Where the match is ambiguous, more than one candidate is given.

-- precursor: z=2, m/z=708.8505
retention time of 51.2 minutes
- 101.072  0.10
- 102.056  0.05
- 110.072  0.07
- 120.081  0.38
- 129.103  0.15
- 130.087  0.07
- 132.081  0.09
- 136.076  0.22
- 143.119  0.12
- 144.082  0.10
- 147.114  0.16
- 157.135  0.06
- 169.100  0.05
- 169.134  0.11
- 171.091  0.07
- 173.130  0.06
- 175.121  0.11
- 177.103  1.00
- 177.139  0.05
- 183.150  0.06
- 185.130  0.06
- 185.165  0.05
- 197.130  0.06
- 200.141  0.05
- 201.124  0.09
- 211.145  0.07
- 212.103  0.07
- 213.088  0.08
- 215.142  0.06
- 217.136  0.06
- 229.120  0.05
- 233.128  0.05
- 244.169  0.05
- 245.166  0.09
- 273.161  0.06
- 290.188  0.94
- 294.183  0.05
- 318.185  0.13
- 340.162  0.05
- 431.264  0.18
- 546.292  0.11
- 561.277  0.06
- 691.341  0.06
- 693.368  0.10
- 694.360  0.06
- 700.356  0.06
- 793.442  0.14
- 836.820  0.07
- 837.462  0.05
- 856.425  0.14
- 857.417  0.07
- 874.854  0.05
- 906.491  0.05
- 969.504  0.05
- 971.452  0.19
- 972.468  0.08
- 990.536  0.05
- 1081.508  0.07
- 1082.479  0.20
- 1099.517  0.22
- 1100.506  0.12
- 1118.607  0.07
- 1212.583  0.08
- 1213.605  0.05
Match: [Carbamidomethyl]-FLQDYFDGNLK
Estimated probability: 0.75
Competing matches: none of these [0.25]
Neutral mass: 1415.686 Da
Peaks accounted for: y1 (147.114), y4 (431.264), y5 (546.292), y6 (693.368), y7 (856.425), y8 (971.452), y9 (1099.517), y10 (1212.583), b2 (318.185), b4 (561.277), y1-18 (129.103), y1-17 (130.087), y9-18 (1081.508), y9-17 (1082.479), a1 (177.103), a2 (290.188), immonium Q (101.072), immonium F (120.081), immonium Y (136.076)

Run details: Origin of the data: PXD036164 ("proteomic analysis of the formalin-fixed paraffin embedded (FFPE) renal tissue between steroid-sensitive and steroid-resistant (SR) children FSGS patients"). This sample is of Homo sapiens origin. The sample: material: kidney biopsy, formalin-fixed paraffin-embedded; clinical group: focal segmental glomerulosclerosis (children). The digest was prepared with trypsin. Spectra were acquired by HCD fragmentation; the instrument was Q Exactive HF.